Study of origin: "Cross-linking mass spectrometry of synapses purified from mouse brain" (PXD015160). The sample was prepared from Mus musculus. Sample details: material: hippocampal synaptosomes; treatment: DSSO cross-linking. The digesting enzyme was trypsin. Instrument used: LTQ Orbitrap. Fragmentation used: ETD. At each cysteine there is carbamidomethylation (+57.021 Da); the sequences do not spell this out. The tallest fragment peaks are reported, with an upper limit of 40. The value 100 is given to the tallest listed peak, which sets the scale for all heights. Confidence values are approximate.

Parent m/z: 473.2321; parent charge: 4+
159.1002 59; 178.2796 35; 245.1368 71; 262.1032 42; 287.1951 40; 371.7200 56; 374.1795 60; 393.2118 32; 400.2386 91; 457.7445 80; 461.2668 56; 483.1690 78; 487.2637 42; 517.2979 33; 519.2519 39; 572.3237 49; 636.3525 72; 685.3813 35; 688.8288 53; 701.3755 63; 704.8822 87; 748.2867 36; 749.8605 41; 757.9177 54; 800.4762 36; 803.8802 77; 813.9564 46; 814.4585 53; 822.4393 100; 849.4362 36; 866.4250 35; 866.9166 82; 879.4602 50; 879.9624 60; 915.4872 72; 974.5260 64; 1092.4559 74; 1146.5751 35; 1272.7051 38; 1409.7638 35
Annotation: 159.10: z1, 393.21: z3, 400.24: z7 2+, 572.32: z11 2+, 636.35: z12 2+, 704.88: z13 2+, 483.17: c4, 748.29: c6, 1092.46: c10, 749.86: c14 2+, 866.92: c16 2+, 800.48: z7+H, 1272.71: z12+H, 1409.76: z13+H
Top candidate: SCSMHQLSSGIPVPHPR
Match confidence: 90%
Modified residues: only the fixed ones
Error: -2.3 ppm
Explained intensity: 37%
Bonds covered: 6 of 16
Observed mass: 1888.899 Da
Order taken from the database: S1-M4, L7-G10, I11-P14, H15-P16